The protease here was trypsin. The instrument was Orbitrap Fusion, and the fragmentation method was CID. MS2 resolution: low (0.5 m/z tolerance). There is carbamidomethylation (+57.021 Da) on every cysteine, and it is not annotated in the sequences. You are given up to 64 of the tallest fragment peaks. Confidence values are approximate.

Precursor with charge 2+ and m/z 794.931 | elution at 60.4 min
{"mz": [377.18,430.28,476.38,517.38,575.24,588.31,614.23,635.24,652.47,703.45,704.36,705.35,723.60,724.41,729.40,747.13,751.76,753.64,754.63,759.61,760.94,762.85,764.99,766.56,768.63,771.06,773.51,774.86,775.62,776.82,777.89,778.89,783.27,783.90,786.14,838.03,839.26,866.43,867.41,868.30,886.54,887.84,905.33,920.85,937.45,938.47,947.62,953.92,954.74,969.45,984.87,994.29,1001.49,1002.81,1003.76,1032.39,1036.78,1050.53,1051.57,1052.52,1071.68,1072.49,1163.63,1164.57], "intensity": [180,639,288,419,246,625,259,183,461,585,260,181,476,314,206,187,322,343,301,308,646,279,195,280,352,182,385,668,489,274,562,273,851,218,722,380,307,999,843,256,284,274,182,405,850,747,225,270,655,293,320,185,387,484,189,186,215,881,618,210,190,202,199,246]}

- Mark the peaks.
  430.28: y4; 517.38: y5; 588.31: y6; 652.47: b7; 703.45: y7; 704.36: y7 isotope; 723.60: b8; 759.61: y15++; 786.14: parent-H2O++; 866.43: y8; 886.54: b9; 937.45: y9; 1001.49: b10; 1050.53: y10; 1051.57: y10 isotope; 1072.49: b11; 1163.63: y11

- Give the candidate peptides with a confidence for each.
  APGSLLLAYDASPSAR 99%

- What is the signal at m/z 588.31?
  The annotation at m/z 588.31 is y6, which stands for the last 6 residues (ASPSAR), charge 1+.

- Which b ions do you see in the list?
  b7, b8, b9, b10 and b11.

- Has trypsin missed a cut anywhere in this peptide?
  None were missed.

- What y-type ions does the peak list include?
  y4, y5, y6, y7, y8, y9, y10, y11 and y15.